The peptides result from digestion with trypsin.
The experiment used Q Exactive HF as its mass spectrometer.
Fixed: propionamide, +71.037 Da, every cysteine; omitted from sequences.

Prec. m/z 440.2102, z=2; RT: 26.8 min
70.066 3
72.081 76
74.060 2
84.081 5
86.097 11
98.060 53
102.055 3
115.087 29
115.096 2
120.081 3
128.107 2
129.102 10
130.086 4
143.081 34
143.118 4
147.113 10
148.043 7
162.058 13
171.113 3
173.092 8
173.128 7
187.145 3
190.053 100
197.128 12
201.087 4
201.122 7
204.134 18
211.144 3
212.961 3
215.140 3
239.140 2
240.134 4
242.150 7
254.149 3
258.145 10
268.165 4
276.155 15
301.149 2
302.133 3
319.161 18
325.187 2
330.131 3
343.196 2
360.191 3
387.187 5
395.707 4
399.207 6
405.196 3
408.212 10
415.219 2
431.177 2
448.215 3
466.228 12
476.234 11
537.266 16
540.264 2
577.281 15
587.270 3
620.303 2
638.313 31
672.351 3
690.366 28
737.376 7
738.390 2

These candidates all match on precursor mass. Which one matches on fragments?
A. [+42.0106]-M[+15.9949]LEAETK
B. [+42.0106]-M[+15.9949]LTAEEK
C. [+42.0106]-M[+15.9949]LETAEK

Candidate B. Matched b and y ions: 4 for A, 7 for B and 5 for C.

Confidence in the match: very strong
Peak labels: 147.113 = y1 | 276.155 = y2 | 405.196 = y3 | 476.234 = y4 | 577.281 = y5 | 690.366 = y6 | 190.053 = b1 | 129.102 = y1-H2O | 130.086 = y1-NH3 | 258.145 = y2-H2O | 387.187 = y3-H2O | 672.351 = y6-H2O | 239.140 = b2-CH4SO | 540.264 = b5-CH4SO | 162.058 = a1 | 408.212 = precursor-CH4SO 2+ | 302.133 = internal TAE | 330.131 = internal AEE | 415.219 = internal LTAE | 431.177 = internal TAEE | 74.060 = imm(T) | 84.081 = imm(K-NH3) | 86.097 = imm(L/I) | 102.055 = imm(E)